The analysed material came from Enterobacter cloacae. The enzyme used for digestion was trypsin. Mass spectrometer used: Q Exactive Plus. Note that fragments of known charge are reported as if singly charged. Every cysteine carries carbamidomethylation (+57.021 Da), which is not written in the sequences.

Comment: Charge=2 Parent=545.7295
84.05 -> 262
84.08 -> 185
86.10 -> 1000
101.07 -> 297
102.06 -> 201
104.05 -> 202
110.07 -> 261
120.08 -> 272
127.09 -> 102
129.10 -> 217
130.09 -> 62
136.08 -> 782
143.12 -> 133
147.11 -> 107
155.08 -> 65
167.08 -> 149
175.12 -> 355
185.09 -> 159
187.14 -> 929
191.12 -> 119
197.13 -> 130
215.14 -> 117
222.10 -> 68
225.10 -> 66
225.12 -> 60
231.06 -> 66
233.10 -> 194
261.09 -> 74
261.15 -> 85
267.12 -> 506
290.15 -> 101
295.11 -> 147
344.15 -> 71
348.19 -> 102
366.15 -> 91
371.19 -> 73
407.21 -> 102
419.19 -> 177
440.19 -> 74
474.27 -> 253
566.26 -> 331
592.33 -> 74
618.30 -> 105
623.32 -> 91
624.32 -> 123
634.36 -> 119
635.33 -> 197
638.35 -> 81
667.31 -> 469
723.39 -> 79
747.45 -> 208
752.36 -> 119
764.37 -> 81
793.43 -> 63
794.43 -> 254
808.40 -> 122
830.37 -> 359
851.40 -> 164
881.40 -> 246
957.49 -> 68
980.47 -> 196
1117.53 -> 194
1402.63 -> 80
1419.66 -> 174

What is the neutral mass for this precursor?
It comes to 1089.444 Da, via (m/z − 1.00728) × 2.

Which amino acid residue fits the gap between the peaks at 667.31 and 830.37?
Between the peaks lies a gap of 163.06, matching tyrosine (Y), for which the residue mass is 163.06.

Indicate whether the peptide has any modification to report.
None to report.

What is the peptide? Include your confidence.
EMYTFEDR - confident

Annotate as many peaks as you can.
175.12 y1
290.15 y2
419.19 y3
566.26 y4
667.31 y5
830.37 y6
261.09 b2
102.06 a1
233.10 a2
84.05 imm. E-H2O
104.05 imm. M
120.08 imm. F
136.08 imm. Y

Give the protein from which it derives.
Histidine--tRNA ligase (hisS, A0AB37VKT9), residues 66 to 73.

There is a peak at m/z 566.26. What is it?
m/z 566.26 is identified as y4, representing the last 4 residues (FEDR), charge 1+.

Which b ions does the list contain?
b2.

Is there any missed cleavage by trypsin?
No.